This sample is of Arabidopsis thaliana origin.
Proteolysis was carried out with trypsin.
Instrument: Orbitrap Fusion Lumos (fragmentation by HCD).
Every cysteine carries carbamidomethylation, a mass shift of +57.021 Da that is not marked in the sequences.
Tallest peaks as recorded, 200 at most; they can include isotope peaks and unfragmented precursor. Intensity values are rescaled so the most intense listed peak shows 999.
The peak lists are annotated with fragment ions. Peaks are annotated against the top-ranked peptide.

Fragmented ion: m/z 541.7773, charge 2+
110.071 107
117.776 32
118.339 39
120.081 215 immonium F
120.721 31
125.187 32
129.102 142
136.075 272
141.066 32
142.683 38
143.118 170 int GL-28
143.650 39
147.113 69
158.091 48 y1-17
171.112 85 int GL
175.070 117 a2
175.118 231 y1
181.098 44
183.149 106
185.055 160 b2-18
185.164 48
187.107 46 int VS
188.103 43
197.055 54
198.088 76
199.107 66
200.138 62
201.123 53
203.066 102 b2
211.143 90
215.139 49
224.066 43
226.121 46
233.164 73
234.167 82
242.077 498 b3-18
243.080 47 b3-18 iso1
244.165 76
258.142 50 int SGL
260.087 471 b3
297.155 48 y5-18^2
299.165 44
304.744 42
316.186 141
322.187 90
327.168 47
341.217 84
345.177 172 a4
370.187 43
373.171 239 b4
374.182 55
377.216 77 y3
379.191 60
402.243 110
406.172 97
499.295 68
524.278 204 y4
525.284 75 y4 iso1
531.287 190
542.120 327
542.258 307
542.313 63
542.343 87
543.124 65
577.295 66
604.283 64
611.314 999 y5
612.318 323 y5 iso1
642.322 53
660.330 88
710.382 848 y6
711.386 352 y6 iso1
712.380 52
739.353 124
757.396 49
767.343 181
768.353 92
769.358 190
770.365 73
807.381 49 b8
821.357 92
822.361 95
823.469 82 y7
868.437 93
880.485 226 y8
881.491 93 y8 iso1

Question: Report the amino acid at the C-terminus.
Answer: Arginine, R.

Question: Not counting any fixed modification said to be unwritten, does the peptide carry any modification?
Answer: No reportable modification.

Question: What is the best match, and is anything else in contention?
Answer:
* DSGLVSFTTR (0.99)

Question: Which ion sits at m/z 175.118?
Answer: It is y1 at m/z 175.118: the last residue (R), charge 1+.

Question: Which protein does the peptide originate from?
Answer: Uncharacterized protein F8M21_160 (F8M21_160, Q9LXF5), residues 364 to 373 (other genes whose proteins hold it: 2).

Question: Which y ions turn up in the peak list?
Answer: y1, y3, y4, y5, y6, y7 and y8.

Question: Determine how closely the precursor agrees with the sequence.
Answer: Theoretical m/z 541.7775; mass error -0.3 ppm.